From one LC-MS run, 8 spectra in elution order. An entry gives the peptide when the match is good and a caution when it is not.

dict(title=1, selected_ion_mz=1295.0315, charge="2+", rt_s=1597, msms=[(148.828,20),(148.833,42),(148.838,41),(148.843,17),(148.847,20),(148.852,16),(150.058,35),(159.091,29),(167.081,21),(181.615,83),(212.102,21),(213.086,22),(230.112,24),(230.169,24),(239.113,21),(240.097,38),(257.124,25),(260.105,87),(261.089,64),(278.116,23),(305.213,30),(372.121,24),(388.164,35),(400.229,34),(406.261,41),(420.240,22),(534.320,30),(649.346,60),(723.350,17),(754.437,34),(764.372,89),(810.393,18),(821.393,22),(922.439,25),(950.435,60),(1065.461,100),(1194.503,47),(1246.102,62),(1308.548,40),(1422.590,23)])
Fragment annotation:
150.058  y1
278.116  y2
406.261  b1
534.320  b2
649.346  b3
764.372  b4
821.393  b5
950.435  b6
1065.461  b7
1194.503  b8
1308.548  b9
1422.590  b10
260.105  y2-H2O
261.089  y2-NH3
388.164  y3-H2O
922.439  a6
212.102  TQ-H2O internal
230.112  TQ internal
257.124  QQ internal
159.091  immonium W
305.213  cleaved tag
Proposed peptide: [TMTpro]-TQDDGEDENNTWN[Deamidated]GNSTQQM
Confidence: 75%
Also possible: [TMTpro]-TQDDGEDENNTWNGN[Deamidated]STQQM - 10%
Species: Homo sapiens

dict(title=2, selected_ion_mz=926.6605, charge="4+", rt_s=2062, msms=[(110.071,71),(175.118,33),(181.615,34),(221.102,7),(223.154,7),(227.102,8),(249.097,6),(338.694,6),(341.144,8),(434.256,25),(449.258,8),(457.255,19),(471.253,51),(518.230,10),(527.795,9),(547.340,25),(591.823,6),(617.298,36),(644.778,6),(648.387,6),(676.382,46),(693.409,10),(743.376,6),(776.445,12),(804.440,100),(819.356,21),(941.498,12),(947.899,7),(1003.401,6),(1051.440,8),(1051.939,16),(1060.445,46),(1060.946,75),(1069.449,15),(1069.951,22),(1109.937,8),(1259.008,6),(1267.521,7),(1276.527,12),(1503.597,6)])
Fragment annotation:
175.118  y1
518.230  y4
617.298  y5
819.356  y7
434.256  b1
547.340  b2
676.382  b3
804.440  b4
941.498  b5
471.253  b5^2
527.795  b6^2
591.823  b7^2
743.376  b10^2
1003.401  y9-H3PO4
644.778  y11-H3PO4^2
1060.445  y18-H3PO4^2
648.387  a3
776.445  a4
227.102  PE internal
341.144  PEN internal
110.071  immonium H
1060.946  y18-H3PO4^2+i
Proposed peptide: [TMTpro]-ELEQHIQTSDPENFQSEERS[Phospho]DSDVNNDR picked at isotope +1
Confidence: 90%
Also possible: [TMTpro]-ELEQHIQTSDPENFQS[Phospho]EERSDSDVNNDR picked at isotope +1 - 5%
These differ only in where the modification sits.
Elemental formula: C141[13C]7H230N43[15N]2O64P; Calculated monoisotopic mass: 3701.6039 Da; Explained intensity: 75%; Bond coverage: 12 of 27; Species: Homo sapiens

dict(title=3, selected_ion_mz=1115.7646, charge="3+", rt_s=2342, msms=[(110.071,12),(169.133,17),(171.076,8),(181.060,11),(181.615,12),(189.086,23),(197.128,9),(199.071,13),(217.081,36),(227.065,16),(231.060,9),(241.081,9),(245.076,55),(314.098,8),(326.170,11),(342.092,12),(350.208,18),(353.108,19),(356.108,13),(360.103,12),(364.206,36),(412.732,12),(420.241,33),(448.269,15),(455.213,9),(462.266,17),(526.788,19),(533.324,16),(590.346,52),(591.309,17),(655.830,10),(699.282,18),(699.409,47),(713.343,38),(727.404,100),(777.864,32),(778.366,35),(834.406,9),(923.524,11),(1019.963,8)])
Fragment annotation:
420.241  b1
533.324  b2
590.346  b3
727.404  b4
364.206  b4^2
412.732  b5^2
923.524  b6
462.266  b6^2
526.788  b7^2
591.309  b8^2
655.830  b9^2
713.343  b10^2
777.864  b11^2
834.406  b12^2
245.076  y2-H2O
699.409  a4
169.133  PV-CO internal
189.086  ES-CO internal
197.128  PV internal
199.071  ES-H2O internal
217.081  ES internal
231.060  DD internal
326.170  PVE internal
342.092  DED-H2O internal
360.103  DED internal
455.213  PVEE internal
699.282  PVEEED internal
110.071  immonium H
778.366  b11^2+i
Proposed peptide: [TMTpro]-DLGHPVEEEDELES[Phospho]GDQEDEDDESED
Confidence: 50%
Also possible: [TMTpro]-DLGHPVEEEDELESGDQEDEDDES[Phospho]ED - 40%
These differ only in where the modification sits.
Species: Homo sapiens

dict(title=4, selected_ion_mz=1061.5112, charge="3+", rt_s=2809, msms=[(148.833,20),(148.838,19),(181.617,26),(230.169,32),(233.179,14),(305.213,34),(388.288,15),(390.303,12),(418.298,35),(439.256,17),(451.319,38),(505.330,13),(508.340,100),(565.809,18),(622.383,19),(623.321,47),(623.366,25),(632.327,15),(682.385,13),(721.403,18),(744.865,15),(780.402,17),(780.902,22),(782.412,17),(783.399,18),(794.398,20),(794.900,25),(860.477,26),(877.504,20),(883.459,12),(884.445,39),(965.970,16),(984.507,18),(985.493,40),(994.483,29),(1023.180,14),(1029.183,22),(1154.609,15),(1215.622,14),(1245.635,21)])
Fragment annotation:
451.319  y1
508.340  y2
622.383  y3
782.412  y4
883.459  y5
984.507  y6
1154.609  y8
418.298  b1
505.330  b2
721.403  b4
877.504  b5
439.256  b5^2
860.477  b5-NH3
565.809  b8-H3PO4^2
1245.635  b9-H3PO4
623.321  b9-H3PO4^2
744.865  b12-H3PO4^2
794.398  b13-H3PO4^2
390.303  a1
305.213  cleaved tag
794.900  b13-H3PO4^2+i
Proposed peptide: [TMTpro]-LSSERPSS[Phospho]DGEGVVENGITTC[Carbamidomethyl]NGK[TMTpro] picked at isotope +1
Confidence: 60%
Also possible: [TMTpro]-LSSERPS[Phospho]SDGEGVVENGITTC[Carbamidomethyl]NGK[TMTpro] picked at isotope +1 - 30%
These differ only in where the modification sits.
Species: Homo sapiens

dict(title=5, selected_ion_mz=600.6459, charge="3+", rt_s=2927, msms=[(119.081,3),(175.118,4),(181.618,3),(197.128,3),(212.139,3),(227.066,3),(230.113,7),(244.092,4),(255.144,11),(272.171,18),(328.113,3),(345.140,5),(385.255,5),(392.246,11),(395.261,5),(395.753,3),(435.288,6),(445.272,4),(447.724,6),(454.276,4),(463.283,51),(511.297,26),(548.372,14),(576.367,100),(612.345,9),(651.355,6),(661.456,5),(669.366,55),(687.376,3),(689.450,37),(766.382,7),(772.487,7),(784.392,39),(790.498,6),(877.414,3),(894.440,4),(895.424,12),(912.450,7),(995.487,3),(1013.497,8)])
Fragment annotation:
175.118  y1
272.171  y2
385.255  y3
392.246  b1
463.283  b2
576.367  b3
689.450  b4
790.498  b5
255.144  y2-NH3
454.276  y4-H3PO4
511.297  y5-H3PO4
612.345  y6-H3PO4
669.366  y7-H3PO4
784.392  y8-H3PO4
912.450  y9-H3PO4
1013.497  y10-H3PO4
445.272  b2-H2O
772.487  b5-H2O
435.288  a2
548.372  a3
661.456  a4
230.113  TQ internal
244.092  QN[Deamidated] internal
345.140  TQN[Deamidated] internal
Proposed peptide: [TMTpro]-SALLTQN[Deamidated]GTGS[Phospho]LPR
Confidence: 90%
Also possible: nothing close
Elemental formula: C67[13C]7H128N19[15N]2O28P; Calculated monoisotopic mass: 1798.9151 Da; Explained intensity: 86%; Bond coverage: 8 of 13; Species: Homo sapiens

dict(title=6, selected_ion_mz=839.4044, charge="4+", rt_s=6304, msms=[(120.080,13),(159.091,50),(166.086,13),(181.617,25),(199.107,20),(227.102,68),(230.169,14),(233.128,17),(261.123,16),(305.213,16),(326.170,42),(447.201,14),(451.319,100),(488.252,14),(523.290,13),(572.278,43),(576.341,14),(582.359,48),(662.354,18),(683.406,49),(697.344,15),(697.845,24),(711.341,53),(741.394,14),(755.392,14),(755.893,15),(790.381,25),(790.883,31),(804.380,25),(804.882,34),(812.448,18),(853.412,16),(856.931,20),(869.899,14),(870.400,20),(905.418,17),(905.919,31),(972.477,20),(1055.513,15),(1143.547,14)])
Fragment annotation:
451.319  y1
582.359  y2
683.406  y3
812.448  y4
972.477  y5
576.341  b2
711.341  b9^2
804.380  b10^2
869.899  b11^2
905.418  b12^2
1055.513  y6-CH4SO
1143.547  b7-H2O
572.278  b7-H2O^2
662.354  b9-H3PO4^2
755.392  b10-H3PO4^2
199.107  PE-CO internal
227.102  PE internal
233.128  PY-CO internal
261.123  PY internal
326.170  PEV internal
447.201  PYW internal
120.080  immonium F
159.091  immonium W
305.213  cleaved tag
755.893  b10-H3PO4^2+i
804.882  b10^2+i
870.400  b11^2+i
905.919  b12^2+i
Proposed peptide: [TMTpro]-RDSFIGT[Phospho]PYWMAPEVVM[Oxidation]C[Carbamidomethyl]ETMK[TMTpro] picked at isotope +2
Confidence: 80%
Also possible: [TMTpro]-RDS[Phospho]FIGTPYWMAPEVVM[Oxidation]C[Carbamidomethyl]ETMK[TMTpro] picked at isotope +2 - 10%
These differ only in where the modification sits.
Species: Homo sapiens

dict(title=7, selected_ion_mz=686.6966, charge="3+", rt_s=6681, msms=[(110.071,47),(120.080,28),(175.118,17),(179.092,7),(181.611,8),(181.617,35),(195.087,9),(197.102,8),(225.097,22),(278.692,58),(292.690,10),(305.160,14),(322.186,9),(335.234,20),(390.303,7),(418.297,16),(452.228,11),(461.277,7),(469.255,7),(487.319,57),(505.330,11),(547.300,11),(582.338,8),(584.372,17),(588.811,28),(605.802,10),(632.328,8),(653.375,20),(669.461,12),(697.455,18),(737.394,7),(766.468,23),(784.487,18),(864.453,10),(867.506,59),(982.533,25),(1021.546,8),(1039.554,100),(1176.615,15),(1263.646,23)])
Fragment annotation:
175.118  y1
322.186  y2
469.255  y3
582.338  y4
653.375  y5
867.506  y7
982.533  y8
1039.554  y9
1176.615  y10
588.811  y10^2
418.297  b1
505.330  b2
305.160  y2-NH3
452.228  y3-NH3
1021.546  y9-H2O
487.319  b2-H2O
584.372  b3-H2O
697.455  b4-H2O
784.487  b5-H3PO4
864.453  b5-H2O
461.277  b6-H3PO4^2
547.300  b8-H3PO4^2
390.303  a1
195.087  HG internal
110.071  immonium H
120.080  immonium F
Proposed peptide: [TMTpro]-LSPIS[Phospho]HGN[Deamidated]TIALFFR
Confidence: 90%
Also possible: nothing close
Elemental formula: C86[13C]7H146N21[15N]2O27P; Calculated monoisotopic mass: 2057.0672 Da; Explained intensity: 70%; Bond coverage: 11 of 14; Species: Homo sapiens

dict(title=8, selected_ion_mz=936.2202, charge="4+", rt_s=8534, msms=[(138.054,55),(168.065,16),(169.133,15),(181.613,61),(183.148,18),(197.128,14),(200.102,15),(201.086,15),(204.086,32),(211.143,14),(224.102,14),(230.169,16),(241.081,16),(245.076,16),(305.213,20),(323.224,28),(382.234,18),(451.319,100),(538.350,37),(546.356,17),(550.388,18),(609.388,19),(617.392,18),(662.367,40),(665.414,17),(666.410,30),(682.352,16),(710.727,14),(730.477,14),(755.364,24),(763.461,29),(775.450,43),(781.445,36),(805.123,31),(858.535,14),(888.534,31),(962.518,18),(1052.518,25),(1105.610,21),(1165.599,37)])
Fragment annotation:
451.319  y1
538.350  y2
609.388  y3
666.410  y4
763.461  y5
382.234  y5^2
662.367  b3
775.450  b4
888.534  b5
1105.610  y9-H3PO4
305.213  cleaved tag
Proposed peptide: [TMTpro]-LEDILM[Oxidation]DDTLS[Phospho]PVGVTDPLLSSVS[Phospho]PGASK[TMTpro] picked at isotope +1
Confidence: 30%
Also possible: [TMTpro]-LEDILM[Oxidation]DDTLS[Phospho]PVGVTDPLLSS[Phospho]VSPGASK[TMTpro] picked at isotope +1 - 15%; [TMTpro]-LEDILM[Oxidation]DDTLS[Phospho]PVGVTDPLLS[Phospho]SVSPGASK[TMTpro] picked at isotope +1 - 15%; [TMTpro]-LEDILM[Oxidation]DDT[Phospho]LSPVGVTDPLLSSVS[Phospho]PGASK[TMTpro] picked at isotope +1 - 10%; none of these - 30%
These differ only in where the modification sits.

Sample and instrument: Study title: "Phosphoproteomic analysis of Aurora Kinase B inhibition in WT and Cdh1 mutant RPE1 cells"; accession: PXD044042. Sample species: Homo sapiens. Recorded for this sample: strain: RPE1; material: cells; tmt mix: wild type and Cdh1 mutant, barasertib and untreated. The proteins had been digested by trypsin. The spectra come from Orbitrap Eclipse, and fragmentation was by HCD.